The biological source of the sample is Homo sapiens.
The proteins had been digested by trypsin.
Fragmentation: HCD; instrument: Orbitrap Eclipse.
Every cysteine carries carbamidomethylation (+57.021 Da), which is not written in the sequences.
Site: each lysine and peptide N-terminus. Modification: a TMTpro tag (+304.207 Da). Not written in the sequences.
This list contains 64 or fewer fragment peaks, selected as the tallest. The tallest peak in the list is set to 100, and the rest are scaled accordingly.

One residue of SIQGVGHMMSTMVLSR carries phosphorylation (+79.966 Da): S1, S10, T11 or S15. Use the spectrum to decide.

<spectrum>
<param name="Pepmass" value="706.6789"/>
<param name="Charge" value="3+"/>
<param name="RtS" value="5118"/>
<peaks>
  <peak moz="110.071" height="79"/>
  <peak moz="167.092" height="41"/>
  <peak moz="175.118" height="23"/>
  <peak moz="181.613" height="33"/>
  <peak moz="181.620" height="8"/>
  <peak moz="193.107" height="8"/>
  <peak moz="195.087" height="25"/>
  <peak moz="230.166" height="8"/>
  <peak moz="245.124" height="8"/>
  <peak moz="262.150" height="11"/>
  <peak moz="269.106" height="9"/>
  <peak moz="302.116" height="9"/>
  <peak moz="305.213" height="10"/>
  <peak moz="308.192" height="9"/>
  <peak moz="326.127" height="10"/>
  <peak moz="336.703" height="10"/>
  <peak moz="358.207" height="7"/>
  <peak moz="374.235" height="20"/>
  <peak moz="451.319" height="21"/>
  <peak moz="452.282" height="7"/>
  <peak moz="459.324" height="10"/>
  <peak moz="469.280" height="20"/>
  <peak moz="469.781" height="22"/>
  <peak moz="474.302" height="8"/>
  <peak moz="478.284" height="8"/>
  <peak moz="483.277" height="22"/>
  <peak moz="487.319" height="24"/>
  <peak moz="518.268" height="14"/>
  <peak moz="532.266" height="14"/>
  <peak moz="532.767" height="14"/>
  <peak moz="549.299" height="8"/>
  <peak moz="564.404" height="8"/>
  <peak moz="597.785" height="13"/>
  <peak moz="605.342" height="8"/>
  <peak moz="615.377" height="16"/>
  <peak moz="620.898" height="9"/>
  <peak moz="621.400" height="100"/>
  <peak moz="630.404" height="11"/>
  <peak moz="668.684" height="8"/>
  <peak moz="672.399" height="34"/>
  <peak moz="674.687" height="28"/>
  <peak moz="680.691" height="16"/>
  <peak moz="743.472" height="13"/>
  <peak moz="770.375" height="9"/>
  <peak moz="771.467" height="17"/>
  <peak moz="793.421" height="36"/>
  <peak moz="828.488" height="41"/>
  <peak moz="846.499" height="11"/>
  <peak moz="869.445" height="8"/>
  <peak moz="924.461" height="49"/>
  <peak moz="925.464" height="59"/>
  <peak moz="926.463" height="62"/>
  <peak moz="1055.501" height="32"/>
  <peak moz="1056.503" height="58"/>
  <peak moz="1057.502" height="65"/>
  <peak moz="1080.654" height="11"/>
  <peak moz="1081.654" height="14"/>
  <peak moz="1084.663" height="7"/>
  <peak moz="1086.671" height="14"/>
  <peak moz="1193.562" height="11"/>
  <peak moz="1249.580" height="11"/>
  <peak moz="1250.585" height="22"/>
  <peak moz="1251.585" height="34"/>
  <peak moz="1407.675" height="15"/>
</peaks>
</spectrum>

Checked against y(7) at 793.421, y(8) at 924.461 and b(6) at 926.463: S1 fits, no fit for S10. S1 accounts for y(7) at 793.421, y(8) at 924.461 and b(6) at 926.463, which T11 cannot do. The observation of y(7) at 793.421, y(8) at 924.461 and b(6) at 926.463 is consistent with S1 and inconsistent with S15. The modification is placed on S1, which gives S(ph)IQGVGHMMSTMVLSR.

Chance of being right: 99%
Marked peaks: immonium H = 110.07, y(1) = 175.12, y(2)-17 = 245.12, y(2) = 262.15, intact tag = 305.21, int(GHM) = 326.13, y(3)-17 = 358.21, y(4) = 474.30, b(7)-98^2+ = 483.28, b(2)-98 = 487.32, b(7)^2+ = 532.27, b(7)^2+ isotope = 532.77, b(8)^2+ = 597.79, y(5) = 605.34, b(3)-98 = 615.38, b(4)-98 = 672.40, b(4) = 770.38, b(5)-98 = 771.47, y(7) = 793.42, b(6)-98 = 828.49, b(5) = 869.45, y(8) = 924.46, b(6) = 926.46, y(9) = 1055.50, y(11) = 1249.58